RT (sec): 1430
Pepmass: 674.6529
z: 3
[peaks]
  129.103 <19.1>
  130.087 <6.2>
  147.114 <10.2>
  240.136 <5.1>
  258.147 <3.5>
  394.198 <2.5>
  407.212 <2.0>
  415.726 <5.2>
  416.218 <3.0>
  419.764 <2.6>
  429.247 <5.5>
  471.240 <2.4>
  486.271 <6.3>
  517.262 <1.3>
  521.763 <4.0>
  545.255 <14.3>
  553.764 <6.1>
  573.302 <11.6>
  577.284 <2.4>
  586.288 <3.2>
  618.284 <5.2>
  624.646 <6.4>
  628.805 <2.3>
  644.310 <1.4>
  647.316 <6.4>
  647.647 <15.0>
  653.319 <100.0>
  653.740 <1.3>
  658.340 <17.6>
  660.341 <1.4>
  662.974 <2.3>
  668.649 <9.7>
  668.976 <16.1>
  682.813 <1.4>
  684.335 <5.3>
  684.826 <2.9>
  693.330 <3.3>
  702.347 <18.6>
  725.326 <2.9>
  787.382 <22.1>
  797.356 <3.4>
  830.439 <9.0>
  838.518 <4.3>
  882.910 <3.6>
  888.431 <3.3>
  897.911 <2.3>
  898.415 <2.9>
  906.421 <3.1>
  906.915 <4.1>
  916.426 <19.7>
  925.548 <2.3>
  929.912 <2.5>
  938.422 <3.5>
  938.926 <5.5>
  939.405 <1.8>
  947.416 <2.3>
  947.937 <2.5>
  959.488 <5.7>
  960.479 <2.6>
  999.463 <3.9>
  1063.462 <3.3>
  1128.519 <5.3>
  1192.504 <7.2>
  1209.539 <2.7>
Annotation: y1 = 147.114 | y4 = 429.247 | y5 = 486.271 | y6 = 573.302 | y7 = 702.347 | y8 = 830.439 | y8(2+) = 415.726 | y9 = 959.488 | y10(2+) = 553.764 | y11(2+) = 618.284 | y12(2+) = 682.813 | b4 = 545.255 | b5 = 658.340 | b6 = 787.382 | b6(2+) = 394.198 | b7 = 916.426 | b8 = 1063.462 | b9 = 1192.504 | b11(2+) = 725.326 | b13(2+) = 797.356 | b16(2+) = 938.422 | y1-H2O = 129.103 | y1-NH3 = 130.087 | y2-NH3 = 258.147 | y7-H2O = 684.335 | y8-NH3(2+) = 407.212 | y9-H2O(2+) = 471.240 | y10-CH4SO(2+) = 521.763 | y11-CH4SO(2+) = 586.288 | b7-H2O = 898.415 | b8-CH4SO = 999.463 | b16-NH3(2+) = 929.912 | a4 = 517.262 | a7 = 888.431 | p-CH4SO(3+) = 653.319 | p-H2O(3+) = 668.649 | p-NH3(3+) = 668.976 | b16(2+) isotope = 938.926
Hits:
1. RMQEIEEM[+15.9949]EKESGPGQK, probability 0.99
PTMs: oxidation on M8 | Formula: C81H136N24O32S2 | Cleavages seen: 11 of 16 | Protein match: SRSF protein kinase 1 (SRPK1, Q96SB4) | Precursor neutral mass: 2020.937 Da | Order taken from the database: R1-E4, P14-Q16

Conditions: The sample originates from Homo sapiens. The sample was digested using trypsin. Frag. method: HCD.